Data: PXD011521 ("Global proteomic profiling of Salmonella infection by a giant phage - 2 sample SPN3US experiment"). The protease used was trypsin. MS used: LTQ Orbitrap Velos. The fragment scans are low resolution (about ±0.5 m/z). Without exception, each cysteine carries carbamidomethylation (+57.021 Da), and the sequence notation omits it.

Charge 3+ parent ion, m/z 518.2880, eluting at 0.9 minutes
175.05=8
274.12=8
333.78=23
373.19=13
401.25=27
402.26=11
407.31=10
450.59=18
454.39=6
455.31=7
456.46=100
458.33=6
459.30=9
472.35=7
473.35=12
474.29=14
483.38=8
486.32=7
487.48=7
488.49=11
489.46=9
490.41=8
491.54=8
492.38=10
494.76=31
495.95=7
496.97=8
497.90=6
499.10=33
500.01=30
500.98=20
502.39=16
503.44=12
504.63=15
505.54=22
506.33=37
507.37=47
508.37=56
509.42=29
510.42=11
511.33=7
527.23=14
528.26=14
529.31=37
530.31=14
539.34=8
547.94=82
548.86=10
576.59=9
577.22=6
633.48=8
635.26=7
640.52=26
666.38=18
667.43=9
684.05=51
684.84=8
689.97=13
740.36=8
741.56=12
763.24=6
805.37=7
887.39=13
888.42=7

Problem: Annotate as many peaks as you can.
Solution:
456.46,y(12) 3+
547.94,y(9) 2+
684.05,y(12) 2+
529.31,y(4)
499.10,y(8) 2+
494.76,y(13) 3+
401.25,y(3)
640.52,y(11) 2+
666.38,y(5)
528.26,a(6)
530.31,y(4) 13C
689.97,b(13) 2+
887.39,b(9)
741.56,y(13) 2+
407.31,y(6) 2+
667.43,y(5) 13C
459.30,b(5)
740.36,b(8)
175.05,y(1)
633.48,b(12) 2+
274.12,b(3)
888.42,b(9) 13C

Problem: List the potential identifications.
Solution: ADSGKPLAFHQLIR - 99%

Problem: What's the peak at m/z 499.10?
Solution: The peak at m/z 499.10 belongs to y(8) 2+, i.e. the last 8 residues (LAFHQLIR), charge 2+.